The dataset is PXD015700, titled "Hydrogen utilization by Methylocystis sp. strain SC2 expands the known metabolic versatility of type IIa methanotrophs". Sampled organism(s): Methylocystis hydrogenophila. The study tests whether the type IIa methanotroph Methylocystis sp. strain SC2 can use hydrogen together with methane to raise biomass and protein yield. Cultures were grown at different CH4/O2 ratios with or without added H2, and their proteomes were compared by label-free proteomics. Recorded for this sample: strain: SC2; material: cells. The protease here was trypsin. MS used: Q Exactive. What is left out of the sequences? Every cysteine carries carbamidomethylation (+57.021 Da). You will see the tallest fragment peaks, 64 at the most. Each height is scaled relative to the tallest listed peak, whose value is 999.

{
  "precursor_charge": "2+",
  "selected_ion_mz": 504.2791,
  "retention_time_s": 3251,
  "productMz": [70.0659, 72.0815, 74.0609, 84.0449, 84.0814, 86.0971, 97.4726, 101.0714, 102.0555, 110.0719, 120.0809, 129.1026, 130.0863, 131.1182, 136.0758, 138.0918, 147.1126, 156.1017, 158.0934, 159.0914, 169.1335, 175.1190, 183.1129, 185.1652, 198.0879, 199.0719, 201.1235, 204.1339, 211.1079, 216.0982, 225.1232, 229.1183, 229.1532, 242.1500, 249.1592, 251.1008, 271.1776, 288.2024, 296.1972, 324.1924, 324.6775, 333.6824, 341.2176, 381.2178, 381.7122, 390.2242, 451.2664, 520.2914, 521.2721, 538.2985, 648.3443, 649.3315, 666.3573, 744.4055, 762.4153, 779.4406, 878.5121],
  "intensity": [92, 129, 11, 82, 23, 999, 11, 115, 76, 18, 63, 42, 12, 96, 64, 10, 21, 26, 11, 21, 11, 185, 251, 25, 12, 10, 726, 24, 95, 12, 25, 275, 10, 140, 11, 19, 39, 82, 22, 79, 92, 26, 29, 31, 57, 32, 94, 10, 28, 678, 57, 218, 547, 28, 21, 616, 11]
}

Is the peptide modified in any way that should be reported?
No modification to report.

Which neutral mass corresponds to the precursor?
The calculation (m/z − 1.00728) × 2 returns 1006.544 Da.

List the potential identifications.
EVLQSYLR (near certain, 99%)

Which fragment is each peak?
- 72.0815: V immonium
- 84.0449: E-H2O immonium
- 86.0971: L/I immonium
- 101.0714: Q immonium
- 102.0555: a1
- 136.0758: Y immonium
- 158.0934: y1-NH3
- 175.1190: y1
- 198.0879: internal QS-H2O
- 201.1235: a2
- 211.1079: b2-H2O
- 216.0982: internal QS
- 229.1183: b2
- 242.1500: internal LQ
- 251.1008: internal SY
- 271.1776: y2-NH3
- 288.2024: y2
- 324.1924: b3-H2O
- 324.6775: y5-H2O^2
- 333.6824: y5^2
- 341.2176: internal VLQ
- 381.2178: y6-H2O^2
- 381.7122: y6-NH3^2
- 390.2242: y6^2
- 451.2664: y3
- 520.2914: y4-H2O
- 521.2721: y4-NH3
- 538.2985: y4
- 648.3443: y5-H2O
- 649.3315: y5-NH3
- 666.3573: y5
- 762.4153: y6-NH3
- 779.4406: y6
- 878.5121: y7

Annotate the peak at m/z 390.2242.
The peak at m/z 390.2242 belongs to y6^2, i.e. the last 6 residues (LQSYLR), charge 2+.

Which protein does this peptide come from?
DUF3126 family protein (LMG27198_10370, A0A9W6LQY2, Methylocystis echinoides), residues 68 to 75 (shared; other genes: 2).

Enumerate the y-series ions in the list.
y1, y2, y3, y4, y5, y6 and y7.

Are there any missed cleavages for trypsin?
No.